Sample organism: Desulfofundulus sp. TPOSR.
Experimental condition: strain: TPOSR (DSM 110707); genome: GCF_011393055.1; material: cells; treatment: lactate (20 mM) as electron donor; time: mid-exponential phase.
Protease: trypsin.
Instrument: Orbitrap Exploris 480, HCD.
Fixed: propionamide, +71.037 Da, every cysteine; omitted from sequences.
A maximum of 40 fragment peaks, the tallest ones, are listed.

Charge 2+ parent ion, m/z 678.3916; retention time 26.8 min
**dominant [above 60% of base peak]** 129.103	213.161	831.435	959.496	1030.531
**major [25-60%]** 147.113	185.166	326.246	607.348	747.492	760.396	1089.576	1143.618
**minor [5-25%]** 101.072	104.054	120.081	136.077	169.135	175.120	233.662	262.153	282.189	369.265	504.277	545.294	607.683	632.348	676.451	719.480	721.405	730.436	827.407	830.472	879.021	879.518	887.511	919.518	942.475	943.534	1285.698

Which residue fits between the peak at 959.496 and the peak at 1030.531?
For a gap of 71.035, the match is alanine (A), with residue mass 71.037.

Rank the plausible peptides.
VLLAQAQQELSR 99%

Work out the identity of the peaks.
immonium Q = 101.072 | y1 = 175.120 | a2 = 185.166 | b2 = 213.161 | y2 = 262.153 | b3 = 326.246 | y4 = 504.277 | y6 = 760.396 | y7 = 831.435 | y8-NH3 = 942.475 | y8 = 959.496 | y9 = 1030.531 | y10 = 1143.618